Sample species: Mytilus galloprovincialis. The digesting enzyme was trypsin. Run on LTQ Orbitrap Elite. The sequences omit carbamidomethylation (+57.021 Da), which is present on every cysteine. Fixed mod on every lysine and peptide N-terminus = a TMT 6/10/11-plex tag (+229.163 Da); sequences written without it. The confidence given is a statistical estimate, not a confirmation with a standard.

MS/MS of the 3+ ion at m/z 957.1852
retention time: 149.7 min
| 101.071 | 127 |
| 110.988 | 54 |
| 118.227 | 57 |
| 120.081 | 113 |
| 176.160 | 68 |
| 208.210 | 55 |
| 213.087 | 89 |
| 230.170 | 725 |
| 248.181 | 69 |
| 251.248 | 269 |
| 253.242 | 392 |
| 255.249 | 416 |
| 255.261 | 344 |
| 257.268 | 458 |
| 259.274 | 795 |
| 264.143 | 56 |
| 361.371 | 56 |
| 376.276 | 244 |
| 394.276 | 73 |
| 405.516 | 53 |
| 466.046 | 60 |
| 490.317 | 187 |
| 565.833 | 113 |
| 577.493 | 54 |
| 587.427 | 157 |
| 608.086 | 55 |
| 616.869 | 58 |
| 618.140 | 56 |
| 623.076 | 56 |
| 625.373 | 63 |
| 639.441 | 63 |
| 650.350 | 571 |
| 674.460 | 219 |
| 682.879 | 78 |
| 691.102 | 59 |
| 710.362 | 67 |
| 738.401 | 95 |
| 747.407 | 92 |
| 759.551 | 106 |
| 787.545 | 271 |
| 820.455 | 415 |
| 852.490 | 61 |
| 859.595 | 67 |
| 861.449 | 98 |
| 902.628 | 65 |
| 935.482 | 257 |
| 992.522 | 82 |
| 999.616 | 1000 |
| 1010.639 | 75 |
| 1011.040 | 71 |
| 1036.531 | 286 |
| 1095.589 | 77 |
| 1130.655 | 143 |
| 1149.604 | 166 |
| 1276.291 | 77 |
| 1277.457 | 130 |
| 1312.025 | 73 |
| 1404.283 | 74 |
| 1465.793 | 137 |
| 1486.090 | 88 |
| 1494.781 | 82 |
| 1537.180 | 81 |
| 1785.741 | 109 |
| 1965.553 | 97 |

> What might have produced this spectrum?
KSIPDMFSEQVITDGICNK
Confidence: almost certain, 99%

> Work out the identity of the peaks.
* 101.071 = Imm-Q
* 120.081 = Imm-F
* 213.087 = int(PD)
* 230.170 = tag ion
* 376.276 = y1
* 394.276 = b3++
* 490.317 = y2
* 565.833 = b6++
* 587.427 = b1
* 650.350 = y3
* 674.460 = b2
* 682.879 = b8++
* 738.401 = b9-H2O++
* 747.407 = b9++
* 759.551 = a3
* 787.545 = b3
* 820.455 = y5
* 935.482 = y6
* 999.616 = b5
* 1036.531 = y7
* 1130.655 = b6
* 1149.604 = y8

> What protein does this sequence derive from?
Probable 2-oxoglutarate dehydrogenase E1 component DHKTD1 (MGAL_10B083993, A0A8B6E6Z0), residues 487 to 505.